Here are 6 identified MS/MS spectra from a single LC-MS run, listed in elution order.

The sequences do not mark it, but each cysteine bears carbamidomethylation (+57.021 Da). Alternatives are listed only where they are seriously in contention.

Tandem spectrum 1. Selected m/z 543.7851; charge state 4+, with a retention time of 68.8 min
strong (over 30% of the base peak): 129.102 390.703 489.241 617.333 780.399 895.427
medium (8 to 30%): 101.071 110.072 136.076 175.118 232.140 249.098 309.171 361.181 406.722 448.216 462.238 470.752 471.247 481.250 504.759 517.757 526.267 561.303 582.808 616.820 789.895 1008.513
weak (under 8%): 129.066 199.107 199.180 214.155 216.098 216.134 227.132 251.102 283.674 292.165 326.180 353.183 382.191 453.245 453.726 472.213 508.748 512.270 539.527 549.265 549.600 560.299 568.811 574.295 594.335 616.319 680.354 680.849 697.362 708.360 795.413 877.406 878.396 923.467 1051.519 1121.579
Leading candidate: SKQHLGGSQQLLN(deam)YKQEGR
Estimated confidence: very strong
Formula: C92H150N30O31
Monoisotopic mass: 2171.1083 Da
Intensity explained: 74%
Species: Homo sapiens
Assignments: {"175.118": "y(1) +R", "232.140": "y(2) +G", "361.181": "y(3) +E", "489.241": "y(4) +Q", "617.333": "y(5) +K", "309.171": "y(5)++", "780.399": "y(6) +Y", "390.703": "y(6)++", "895.427": "y(7) +N(deam)", "448.216": "y(7)++", "1008.513": "y(8) +L", "504.759": "y(8)++", "561.303": "y(9)++ +L", "789.895": "y(14)++", "216.134": "b(2) +SK", "481.250": "b(4) +QH", "594.335": "b(5) +L", "326.180": "b(6)++ +G", "795.413": "b(8) +GS", "923.467": "b(9) +Q", "462.238": "b(9)++", "1051.519": "b(10) +Q", "526.267": "b(10)++", "582.808": "b(11)++ +L", "472.213": "y(4)-NH3", "382.191": "y(6)-NH3++", "877.406": "y(7)-H2O", "878.396": "y(7)-NH3", "616.319": "y(10)-H2O++", "616.820": "y(10)-NH3++", "680.354": "y(11)-H2O++", "680.849": "y(11)-NH3++", "199.107": "b(2)-NH3", "453.726": "b(9)-NH3++", "517.757": "b(10)-NH3++", "574.295": "b(11)-NH3++", "539.527": "precursor-NH3++++", "216.098": "int(SQ)", "292.165": "int(YK)", "549.265": "int(YKQE)", "101.071": "immonium Q", "110.072": "immonium H", "136.076": "immonium Y"}

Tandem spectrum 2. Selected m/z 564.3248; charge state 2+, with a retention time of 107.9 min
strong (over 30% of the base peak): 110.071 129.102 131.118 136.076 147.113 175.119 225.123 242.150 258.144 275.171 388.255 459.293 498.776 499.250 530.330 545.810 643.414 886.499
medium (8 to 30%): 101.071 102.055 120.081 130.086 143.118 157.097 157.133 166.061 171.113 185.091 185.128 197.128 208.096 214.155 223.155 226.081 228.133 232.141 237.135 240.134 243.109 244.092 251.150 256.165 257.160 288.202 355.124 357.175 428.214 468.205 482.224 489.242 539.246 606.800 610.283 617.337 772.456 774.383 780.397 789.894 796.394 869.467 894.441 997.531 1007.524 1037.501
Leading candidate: IQNELAAIQK
Estimated confidence: very strong
Formula: C49H86N14O16
Monoisotopic mass: 1126.6346 Da
Intensity explained: 50%
Species: Homo sapiens
Assignments: {"147.113": "y(1) +K", "275.171": "y(2) +Q", "388.255": "y(3) +I", "459.293": "y(4) +A", "530.330": "y(5) +A", "643.414": "y(6) +L", "772.456": "y(7) +E", "886.499": "y(8) +N", "242.150": "b(2) +IQ", "129.102": "y(1)-H2O", "130.086": "y(1)-NH3", "257.160": "y(2)-H2O", "258.144": "y(2)-NH3", "869.467": "y(8)-NH3", "997.531": "y(9)-NH3", "498.776": "y(9)-H2O++", "225.123": "b(2)-NH3", "468.205": "b(4)-NH3", "214.155": "a(2)", "256.165": "int(LAA)", "357.175": "int(NEL)", "428.214": "int(NELA)", "101.071": "immonium Q", "102.055": "immonium E"}

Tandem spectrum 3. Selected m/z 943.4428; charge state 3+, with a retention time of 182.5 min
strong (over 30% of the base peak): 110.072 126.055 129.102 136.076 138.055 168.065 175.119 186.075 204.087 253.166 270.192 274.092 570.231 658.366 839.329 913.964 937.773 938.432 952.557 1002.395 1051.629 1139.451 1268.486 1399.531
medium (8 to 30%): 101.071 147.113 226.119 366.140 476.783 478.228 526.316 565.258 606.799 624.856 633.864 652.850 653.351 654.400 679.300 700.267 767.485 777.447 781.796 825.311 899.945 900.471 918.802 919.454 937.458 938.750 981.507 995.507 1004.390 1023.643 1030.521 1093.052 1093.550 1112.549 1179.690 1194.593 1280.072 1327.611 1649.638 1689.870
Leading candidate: IRPISSIGQVQSYMEHYCNSSTDR
Estimated confidence: very strong
Formula: C118H186N36O41S2
Monoisotopic mass: 2827.3018 Da
Intensity explained: 62%
Species: Homo sapiens
Assignments: {"175.119": "y(1) +R", "478.228": "y(4) +STD", "565.258": "y(5) +S", "679.300": "y(6) +N", "839.329": "y(7) +C", "1002.395": "y(8) +Y", "1139.451": "y(9) +H", "570.231": "y(9)++", "1268.486": "y(10) +E", "1399.531": "y(11) +M", "700.267": "y(11)++", "781.796": "y(12)++ +Y", "1649.638": "y(13) +S", "825.311": "y(13)++", "1280.072": "y(22)++", "270.192": "b(2) +IR", "654.400": "b(6)", "767.485": "b(7) +I", "952.557": "b(9) +GQ", "476.783": "b(9)++", "1051.629": "b(10) +V", "526.316": "b(10)++", "1179.690": "b(11) +Q", "633.864": "b(12)++ +S", "1689.870": "b(15) +YME", "913.964": "b(16)++ +H", "995.507": "b(17)++ +Y", "1327.611": "b(23)++", "253.166": "b(2)-NH3", "624.856": "b(12)-H2O++", "937.773": "precursor-NH3+++", "101.071": "immonium Q", "110.072": "immonium H", "136.076": "immonium Y"}

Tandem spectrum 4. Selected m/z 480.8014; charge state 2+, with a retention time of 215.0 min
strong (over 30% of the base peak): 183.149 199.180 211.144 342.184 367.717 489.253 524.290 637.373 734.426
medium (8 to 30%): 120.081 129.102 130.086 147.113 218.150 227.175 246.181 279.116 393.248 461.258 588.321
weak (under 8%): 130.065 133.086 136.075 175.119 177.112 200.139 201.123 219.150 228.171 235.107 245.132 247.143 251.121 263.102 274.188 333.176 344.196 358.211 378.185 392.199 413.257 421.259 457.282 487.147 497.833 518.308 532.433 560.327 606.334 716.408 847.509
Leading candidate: LLPLMFVK
Estimated confidence: very strong
Formula: C48H81N9O9S
Monoisotopic mass: 959.5878 Da
Intensity explained: 87%
Species: Homo sapiens
Assignments: {"147.113": "y(1) +K", "246.181": "y(2) +V", "393.248": "y(3) +F", "524.290": "y(4) +M", "637.373": "y(5) +L", "734.426": "y(6) +P", "367.717": "y(6)++", "847.509": "y(7) +L", "227.175": "b(2) +LL", "129.102": "y(1)-H2O", "130.086": "y(1)-NH3", "228.171": "y(2)-H2O", "199.180": "a(2)", "183.149": "int(LP-CO)", "211.144": "int(LP)", "219.150": "int(FV-CO)", "245.132": "int(LM)", "247.143": "int(FV)", "251.121": "int(MF-CO)", "279.116": "int(MF)", "342.184": "int(PLM)", "378.185": "int(MFV)", "392.199": "int(LMF)", "489.253": "int(PLMF)", "588.321": "int(PLMFV)", "120.081": "immonium F"}

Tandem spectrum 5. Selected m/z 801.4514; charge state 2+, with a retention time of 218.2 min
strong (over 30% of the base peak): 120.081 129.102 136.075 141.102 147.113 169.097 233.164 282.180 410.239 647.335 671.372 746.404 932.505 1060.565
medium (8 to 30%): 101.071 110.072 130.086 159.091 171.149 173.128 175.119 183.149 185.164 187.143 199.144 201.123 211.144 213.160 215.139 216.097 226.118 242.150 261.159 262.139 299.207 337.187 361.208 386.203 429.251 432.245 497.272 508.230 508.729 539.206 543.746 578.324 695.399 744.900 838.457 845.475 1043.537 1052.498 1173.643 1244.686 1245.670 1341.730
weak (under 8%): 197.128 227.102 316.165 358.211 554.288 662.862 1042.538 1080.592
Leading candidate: LFPALQSVVSQAVDK
Estimated confidence: very strong
Formula: C73H120N18O22
Monoisotopic mass: 1600.8825 Da
Intensity explained: 79%
Species: Homo sapiens
Assignments: {"147.113": "y(1) +K", "262.139": "y(2) +D", "361.208": "y(3) +V", "432.245": "y(4) +A", "647.335": "y(6) +SQ", "746.404": "y(7) +V", "845.475": "y(8) +V", "932.505": "y(9) +S", "1060.565": "y(10) +Q", "1173.643": "y(11) +L", "1244.686": "y(12) +A", "1341.730": "y(13) +P", "671.372": "y(13)++", "744.900": "y(14)++ +F", "261.159": "b(2) +LF", "358.211": "b(3) +P", "429.251": "b(4) +A", "129.102": "y(1)-H2O", "130.086": "y(1)-NH3", "1042.538": "y(10)-H2O", "1043.537": "y(10)-NH3", "578.324": "y(11)-H2O++", "662.862": "y(13)-NH3++", "233.164": "a(2)", "141.102": "int(PA-CO)", "169.097": "int(PA)", "171.149": "int(VV-CO)", "199.144": "int(VV)", "216.097": "int(QS)", "242.150": "int(LQ)", "282.180": "int(PAL)", "316.165": "int(FPA)", "386.203": "int(VSQA)", "410.239": "int(PALQ)", "497.272": "int(PALQS)", "101.071": "immonium Q", "120.081": "immonium F"}

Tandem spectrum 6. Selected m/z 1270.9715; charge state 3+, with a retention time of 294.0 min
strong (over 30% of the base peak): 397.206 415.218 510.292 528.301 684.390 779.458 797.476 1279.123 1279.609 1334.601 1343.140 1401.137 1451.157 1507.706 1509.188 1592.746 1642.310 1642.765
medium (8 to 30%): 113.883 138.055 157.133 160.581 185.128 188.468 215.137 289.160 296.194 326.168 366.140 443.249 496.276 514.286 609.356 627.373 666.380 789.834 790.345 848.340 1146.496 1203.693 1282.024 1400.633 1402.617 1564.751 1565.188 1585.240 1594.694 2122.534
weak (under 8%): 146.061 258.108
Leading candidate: AIETLVGLLTDQPEEVLVNVVGALGECCQERENR
Estimated confidence: strong
Formula: C160H268N46O57S2
Monoisotopic mass: 3809.8928 Da
Intensity explained: 67%
Species: Homo sapiens
Assignments: {"289.160": "y(2) +NR", "789.834": "y(13)++", "1279.123": "y(22)++", "1343.140": "y(23)++ +Q", "1400.633": "y(24)++ +D", "1451.157": "y(25)++ +T", "1507.706": "y(26)++ +L", "1592.746": "y(28)++ +GL", "1642.310": "y(29)++ +V", "185.128": "b(2) +AI", "415.218": "b(4) +ET", "528.301": "b(5) +L", "627.373": "b(6) +V", "684.390": "b(7) +G", "797.476": "b(8) +L", "1334.601": "y(23)-NH3++", "397.206": "b(4)-H2O", "510.292": "b(5)-H2O", "609.356": "b(6)-H2O", "666.380": "b(7)-H2O", "779.458": "b(8)-H2O", "157.133": "a(2)", "215.137": "int(TL)", "258.108": "int(QE)", "443.249": "int(ETLV)", "1401.137": "y(24)++ iso1"}

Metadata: Species: Homo sapiens. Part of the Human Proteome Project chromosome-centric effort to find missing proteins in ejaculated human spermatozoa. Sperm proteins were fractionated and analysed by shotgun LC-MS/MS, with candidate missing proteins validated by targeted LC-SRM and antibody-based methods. Recorded for this sample: material: ejaculated spermatozoa. Proteolysis was carried out with trypsin. For these spectra the fragmentation method was HCD.